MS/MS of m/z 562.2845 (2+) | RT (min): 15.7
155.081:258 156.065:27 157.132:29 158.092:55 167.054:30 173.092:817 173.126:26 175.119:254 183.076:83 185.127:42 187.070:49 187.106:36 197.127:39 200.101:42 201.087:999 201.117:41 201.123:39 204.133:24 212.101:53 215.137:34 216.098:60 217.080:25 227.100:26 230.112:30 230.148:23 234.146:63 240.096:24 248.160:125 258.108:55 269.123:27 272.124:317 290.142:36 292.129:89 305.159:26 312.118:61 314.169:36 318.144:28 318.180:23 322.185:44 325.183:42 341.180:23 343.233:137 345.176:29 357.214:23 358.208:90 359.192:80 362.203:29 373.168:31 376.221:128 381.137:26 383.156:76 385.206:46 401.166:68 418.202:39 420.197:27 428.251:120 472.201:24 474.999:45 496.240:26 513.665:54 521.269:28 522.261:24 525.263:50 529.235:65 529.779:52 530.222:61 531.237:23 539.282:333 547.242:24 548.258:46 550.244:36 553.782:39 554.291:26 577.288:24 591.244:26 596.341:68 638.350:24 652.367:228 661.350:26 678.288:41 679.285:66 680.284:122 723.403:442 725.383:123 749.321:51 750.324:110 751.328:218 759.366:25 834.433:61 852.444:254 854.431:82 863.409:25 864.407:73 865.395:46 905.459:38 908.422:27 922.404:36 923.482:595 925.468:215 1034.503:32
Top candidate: AEAEALYQTK (prob. 99%)
Mods: none | Chemical formula: C49H78N12O18 | Theoretical neutral mass: 1122.5557 Da | Precursor mass error: -1.1 ppm | Residues the ladder does not order: A1-E2, T9-K10
Assigned peaks:
157.132  int. AL-CO
173.092  a2+
183.076  b2-H2O+
185.127  int. AL
201.087  b2+
212.101  int. QT-H2O
230.112  int. QT
230.148  y2-H2O+
248.160  y2+
272.124  b3+
292.129  int. YQ
314.169  int. EAL
358.208  y3-H2O+
359.192  y3-NH3+
362.203  y6++
373.168  a4+
376.221  y3+
383.156  b4-H2O+
385.206  int. AEAL
401.166  b4+
472.201  b5+
521.269  y4-H2O+
539.282  y4+
652.367  y5+
723.403  y6+
834.433  y7-H2O+
852.444  y7+
923.482  y8+

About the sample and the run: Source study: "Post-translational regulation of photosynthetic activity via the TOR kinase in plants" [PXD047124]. Organism(s): Nicotiana benthamiana. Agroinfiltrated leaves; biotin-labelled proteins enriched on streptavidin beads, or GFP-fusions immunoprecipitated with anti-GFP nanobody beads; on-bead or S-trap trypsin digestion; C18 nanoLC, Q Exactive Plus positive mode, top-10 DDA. Sample conditions: material: leaf; treatment: biotin labelling; time: 2 h; extract: streptavidin enrichment of biotinylated proteins. Proteins were cut into peptides with trypsin. Fragmentation technique: HCD.